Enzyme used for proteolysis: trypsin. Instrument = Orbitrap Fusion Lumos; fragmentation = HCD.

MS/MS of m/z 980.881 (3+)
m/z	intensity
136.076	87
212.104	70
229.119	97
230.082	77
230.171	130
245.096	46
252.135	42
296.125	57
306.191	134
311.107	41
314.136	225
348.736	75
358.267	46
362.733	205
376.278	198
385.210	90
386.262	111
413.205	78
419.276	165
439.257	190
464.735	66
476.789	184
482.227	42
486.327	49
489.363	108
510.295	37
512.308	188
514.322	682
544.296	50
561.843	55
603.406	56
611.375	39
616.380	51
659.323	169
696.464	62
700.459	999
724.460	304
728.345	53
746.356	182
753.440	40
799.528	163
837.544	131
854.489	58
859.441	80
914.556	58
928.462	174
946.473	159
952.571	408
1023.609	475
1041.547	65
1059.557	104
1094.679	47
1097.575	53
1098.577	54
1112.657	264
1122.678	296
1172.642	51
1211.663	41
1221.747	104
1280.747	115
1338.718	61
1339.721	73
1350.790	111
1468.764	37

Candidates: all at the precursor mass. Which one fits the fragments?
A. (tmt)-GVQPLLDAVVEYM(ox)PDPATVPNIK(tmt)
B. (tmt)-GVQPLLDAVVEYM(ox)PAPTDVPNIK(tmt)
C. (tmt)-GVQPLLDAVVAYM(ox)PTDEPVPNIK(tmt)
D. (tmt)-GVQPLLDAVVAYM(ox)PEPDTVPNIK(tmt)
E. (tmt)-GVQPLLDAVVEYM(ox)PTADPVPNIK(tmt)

B.

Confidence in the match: 99%
Assignments: 376.278 y1+, 489.363 y2+, 603.406 y3+, 700.459 y4+, 799.528 y5+, 914.556 y6+, 1112.657 y8+, 1280.747 y10+, 386.262 b2+, 514.322 b3+, 611.375 b4+, 724.460 b5+, 837.544 b6+, 952.571 b7+, 1023.609 b8+, 1122.678 b9+, 1221.747 b10+, 1350.790 b11+, 358.267 a2+, 486.327 a3+, 696.464 a5+, 1094.679 a9+, 212.104 int(PN), 229.119 int(LD), 245.096 int(M(ox)P), 296.125 int(PTD-H2O), 311.107 int(YM(ox)), 314.136 int(PTD), 385.210 int(DAVV), 413.205 int(PTDV), 439.257 int(PLLD), 482.227 int(PAPTD), 510.295 int(PLLDA), 136.076 Y immonium, 230.171 whole tag